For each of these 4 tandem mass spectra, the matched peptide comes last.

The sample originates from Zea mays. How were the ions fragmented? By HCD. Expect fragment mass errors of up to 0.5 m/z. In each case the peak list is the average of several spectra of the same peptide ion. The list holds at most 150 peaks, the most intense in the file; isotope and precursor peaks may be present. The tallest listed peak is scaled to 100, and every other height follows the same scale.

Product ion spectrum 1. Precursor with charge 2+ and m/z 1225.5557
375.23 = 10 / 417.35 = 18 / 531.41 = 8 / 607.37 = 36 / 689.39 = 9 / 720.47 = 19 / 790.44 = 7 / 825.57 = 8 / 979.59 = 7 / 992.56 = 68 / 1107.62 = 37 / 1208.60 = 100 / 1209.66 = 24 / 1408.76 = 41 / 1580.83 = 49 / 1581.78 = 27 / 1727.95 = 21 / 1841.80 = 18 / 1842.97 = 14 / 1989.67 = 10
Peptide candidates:
#1 YNAIFNFGDSITDTGNLC(+57.02)TNGR: 90%
PTMs: carbamidomethylation on C18 | Residues whose order the peaks leave open: Y1-F5, G8-D9, S10-I11, T14-N16, C18-R22
Peak annotations: 607.37 (y(5)), 720.47 (y(6)), 992.56 (y(9)), 1107.62 (y(10)), 1208.60 (y(11)), 1408.76 (y(13)), 1580.83 (y(15)), 790.44 (y(15) 2+), 1727.95 (y(16)), 1841.80 (y(17)), 1209.66 (y(11) isotope), 1581.78 (y(15) isotope), 1842.97 (y(17) isotope)

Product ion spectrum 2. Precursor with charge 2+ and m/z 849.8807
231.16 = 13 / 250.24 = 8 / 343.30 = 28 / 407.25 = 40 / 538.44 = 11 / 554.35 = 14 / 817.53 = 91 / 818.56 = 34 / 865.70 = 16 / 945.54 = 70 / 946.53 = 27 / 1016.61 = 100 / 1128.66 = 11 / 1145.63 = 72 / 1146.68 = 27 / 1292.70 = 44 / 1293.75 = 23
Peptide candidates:
#1 YNEFEAQSAANMAPR: 90%
PTMs: none | Residues whose order the peaks leave open: Y1-E3, S8-M12, A13-R15
Peak annotations: 343.30 (y(3)), 817.53 (y(8)), 945.54 (y(9)), 1016.61 (y(10)), 1145.63 (y(11)), 1292.70 (y(12)), 407.25 (b(3)), 554.35 (b(4)), 1128.66 (y(11)-NH3), 250.24 (a(2)), 818.56 (y(8) isotope), 946.53 (y(9) isotope), 1146.68 (y(11) isotope), 1293.75 (y(12) isotope)

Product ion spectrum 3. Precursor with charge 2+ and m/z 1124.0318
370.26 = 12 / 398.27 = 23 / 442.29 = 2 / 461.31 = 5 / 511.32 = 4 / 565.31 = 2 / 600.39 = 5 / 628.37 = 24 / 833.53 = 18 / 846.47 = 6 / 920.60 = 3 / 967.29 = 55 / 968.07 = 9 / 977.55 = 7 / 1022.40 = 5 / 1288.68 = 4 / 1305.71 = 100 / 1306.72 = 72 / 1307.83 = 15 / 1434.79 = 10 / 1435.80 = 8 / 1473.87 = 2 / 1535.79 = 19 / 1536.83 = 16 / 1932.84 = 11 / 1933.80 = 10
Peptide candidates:
#1 WQPSGGVTEPGSSGSPIYSPEK: 90%
PTMs: none | Residues whose order the peaks leave open: W1-Q2, P3-G5, G6-V7, P10-S13, P16-K22
Peak annotations: 833.53 (y(7)), 920.60 (y(8)), 977.55 (y(9)), 1305.71 (y(13)), 1434.79 (y(14)), 1535.79 (y(15)), 846.47 (y(17) 2+), 1932.84 (y(20)), 967.29 (y(20) 2+), 442.29 (y(4)-H2O), 1288.68 (y(13)-NH3), 1306.72 (y(13) isotope), 1435.80 (y(14) isotope), 1536.83 (y(15) isotope), 1933.80 (y(20) isotope)

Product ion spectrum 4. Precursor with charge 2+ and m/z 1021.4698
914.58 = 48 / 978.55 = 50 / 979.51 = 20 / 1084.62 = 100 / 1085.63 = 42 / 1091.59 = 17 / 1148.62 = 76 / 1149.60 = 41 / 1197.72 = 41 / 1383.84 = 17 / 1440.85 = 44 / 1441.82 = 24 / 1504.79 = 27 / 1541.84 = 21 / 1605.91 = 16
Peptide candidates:
#1 YSWTGGEIGLSTYFSM(+15.99)AR: 90%
PTMs: oxidation on M16 | Residues whose order the peaks leave open: Y1-W3, G5-I8, S11-R18
Peak annotations: 978.55 (y(8)), 1091.59 (y(9)), 1148.62 (y(10)), 1504.79 (y(14)), 1605.91 (y(15)), 979.51 (y(8) isotope), 1149.60 (y(10) isotope)